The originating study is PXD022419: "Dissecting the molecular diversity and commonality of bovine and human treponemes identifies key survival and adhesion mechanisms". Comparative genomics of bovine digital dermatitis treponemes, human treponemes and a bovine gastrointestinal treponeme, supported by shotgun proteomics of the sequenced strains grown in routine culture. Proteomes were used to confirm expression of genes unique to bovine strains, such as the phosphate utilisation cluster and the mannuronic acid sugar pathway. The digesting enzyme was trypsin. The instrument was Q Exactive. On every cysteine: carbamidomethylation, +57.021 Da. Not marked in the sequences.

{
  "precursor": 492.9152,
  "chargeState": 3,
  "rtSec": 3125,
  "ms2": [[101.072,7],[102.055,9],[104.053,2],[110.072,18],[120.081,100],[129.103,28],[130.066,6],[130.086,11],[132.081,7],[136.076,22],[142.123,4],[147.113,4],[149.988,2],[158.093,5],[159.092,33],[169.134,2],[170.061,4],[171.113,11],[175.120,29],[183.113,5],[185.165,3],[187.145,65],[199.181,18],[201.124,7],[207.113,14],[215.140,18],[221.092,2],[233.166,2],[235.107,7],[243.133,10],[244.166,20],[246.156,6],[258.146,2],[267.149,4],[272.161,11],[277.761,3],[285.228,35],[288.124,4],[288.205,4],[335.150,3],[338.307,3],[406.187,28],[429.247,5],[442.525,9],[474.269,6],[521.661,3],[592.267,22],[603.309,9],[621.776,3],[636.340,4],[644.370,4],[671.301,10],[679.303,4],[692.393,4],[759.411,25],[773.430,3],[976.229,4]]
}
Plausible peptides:
* TIGIIENGSWACR (0.99)
Modified residues: only the fixed ones
Chemical formula: C63H101N19O20S
Precursor error: +3.2 ppm
Intensity explained: 36%
Bonds covered: 7 of 12
Protein: FprA family A-type flavoprotein (FUT82_13570, A0A0B7GWN0)
Neutral mass: 1475.724 Da
Order not fixed by the main ion series: T1-I2, I4-G8
Annotation:
102.055 E immonium
158.093 y1-NH3
159.092 W immonium
175.120 y1
187.145 a2
215.140 b2
244.166 a3
272.161 b3
288.124 y4-NH3 2+
335.150 y2
406.187 y3
592.267 y4
679.303 y5